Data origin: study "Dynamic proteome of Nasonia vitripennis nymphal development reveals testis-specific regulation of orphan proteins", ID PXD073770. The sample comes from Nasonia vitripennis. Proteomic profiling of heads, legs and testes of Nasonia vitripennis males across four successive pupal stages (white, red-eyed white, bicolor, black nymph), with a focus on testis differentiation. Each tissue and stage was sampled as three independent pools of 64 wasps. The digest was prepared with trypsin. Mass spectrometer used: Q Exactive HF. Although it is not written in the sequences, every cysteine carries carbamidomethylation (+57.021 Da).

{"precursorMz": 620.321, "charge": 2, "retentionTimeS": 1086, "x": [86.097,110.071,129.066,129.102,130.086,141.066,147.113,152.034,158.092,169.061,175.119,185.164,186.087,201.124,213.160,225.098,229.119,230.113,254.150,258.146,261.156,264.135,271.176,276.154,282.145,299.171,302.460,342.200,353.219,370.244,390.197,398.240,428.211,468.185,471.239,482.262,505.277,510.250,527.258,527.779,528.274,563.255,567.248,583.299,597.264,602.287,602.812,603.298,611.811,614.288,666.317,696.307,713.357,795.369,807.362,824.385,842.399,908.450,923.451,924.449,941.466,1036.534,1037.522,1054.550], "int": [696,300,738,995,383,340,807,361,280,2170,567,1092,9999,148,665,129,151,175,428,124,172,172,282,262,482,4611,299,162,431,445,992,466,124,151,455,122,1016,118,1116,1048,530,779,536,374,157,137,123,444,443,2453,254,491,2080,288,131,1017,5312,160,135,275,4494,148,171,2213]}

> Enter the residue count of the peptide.
11 residues.

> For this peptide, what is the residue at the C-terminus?
It is lysine (K).

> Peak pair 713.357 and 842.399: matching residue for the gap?
Gap of 129.042 observed, consistent with residue mass 129.043 for glutamate (E).

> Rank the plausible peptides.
{"GQLVEVSHNEK": "99%"}

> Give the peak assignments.
186.09  b2
842.40  y7
299.17  b3
941.47  y8
614.29  y5
1054.55  y9
169.06  b2-NH3
713.36  y6
527.26  y4
185.16  int(LV-CO)
527.78  y9 2+
824.39  y7-H2O
129.10  y1-H2O
390.20  y3
147.11  y1
86.10  immonium L/I
213.16  int(LV)
282.15  b3-NH3
398.24  b4
471.24  y8 2+
370.24  a4
611.81  prec-NH3 2+
130.09  y1-NH3
583.30  y10-NH3 2+
110.07  immonium H
271.18  a3
158.09  a2
276.15  y2
1037.52  y9-NH3
342.20  int(LVE)
597.26  y5-NH3
468.19  int(SHNE)
229.12  int(VE)
201.12  int(VE-CO)
1036.53  y9-H2O
923.45  y8-H2O
225.10  int(SH)
258.15  y2-H2O
510.25  b5-NH3

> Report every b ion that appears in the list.
b2, b3 and b4.

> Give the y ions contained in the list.
y1, y2, y3, y4, y5, y6, y7, y8 and y9.

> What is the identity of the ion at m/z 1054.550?
Identity of m/z 1054.550: y9 - the last 9 residues (LVEVSHNEK), charge 1+.